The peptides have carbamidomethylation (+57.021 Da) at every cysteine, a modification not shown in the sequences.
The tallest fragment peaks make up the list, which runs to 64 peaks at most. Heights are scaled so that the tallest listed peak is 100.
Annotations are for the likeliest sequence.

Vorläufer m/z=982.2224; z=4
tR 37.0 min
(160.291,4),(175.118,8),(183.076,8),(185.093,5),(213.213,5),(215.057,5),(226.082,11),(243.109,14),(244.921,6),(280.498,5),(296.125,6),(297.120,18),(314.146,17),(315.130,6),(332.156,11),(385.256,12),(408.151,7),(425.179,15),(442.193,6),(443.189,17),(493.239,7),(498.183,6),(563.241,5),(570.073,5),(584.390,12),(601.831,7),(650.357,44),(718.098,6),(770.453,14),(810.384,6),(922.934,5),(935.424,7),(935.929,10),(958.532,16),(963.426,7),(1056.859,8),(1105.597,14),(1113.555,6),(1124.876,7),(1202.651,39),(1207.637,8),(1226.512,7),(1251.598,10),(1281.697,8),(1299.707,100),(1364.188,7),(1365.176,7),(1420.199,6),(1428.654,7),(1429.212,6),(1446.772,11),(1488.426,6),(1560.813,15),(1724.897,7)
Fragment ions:
175.118  y1 +R
385.256  y3 +PL
584.390  y5 +AK
770.453  y7 +GE
958.532  y9 +ST
1105.597  y10 +F
1202.651  y11 +P
601.831  y11^2
1299.707  y12 +P
650.357  y12^2
1446.772  y13 +F
1560.813  y14 +N
1364.188  y23^2
1056.859  y27^3
315.130  b3 +EAN
443.189  b4 +Q
1281.697  y12-H2O
183.076  b2-H2O
297.120  b3-H2O
425.179  b4-H2O
185.093  internal SP
243.109  internal NQ
314.146  internal ANQ
442.193  internal PSEQ
Peptide call: EANQIDSPSEQGEEKFYLHYNFPPFSTGEAKPLR
Chance of being right: 0.90
Modified residues: none
Calculated mass: 3924.8595 Da
Bonds covered: 14 of 33
Organism: Flavobacterium johnsoniae
Order taken from the database: E1-N3, I5-S7, P8-Q11, G12-Y20, S26-T27, G28-E29, A30-K31, P32-L33

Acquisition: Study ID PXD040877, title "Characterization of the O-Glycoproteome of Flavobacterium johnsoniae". The sample material stems from Flavobacterium johnsoniae UW101. The sample: strain: UW101; extract: SDS-PAGE gel bands, trypsin digest. Protease for the digest: trypsin. Mass spectrometer used: Orbitrap Fusion Lumos.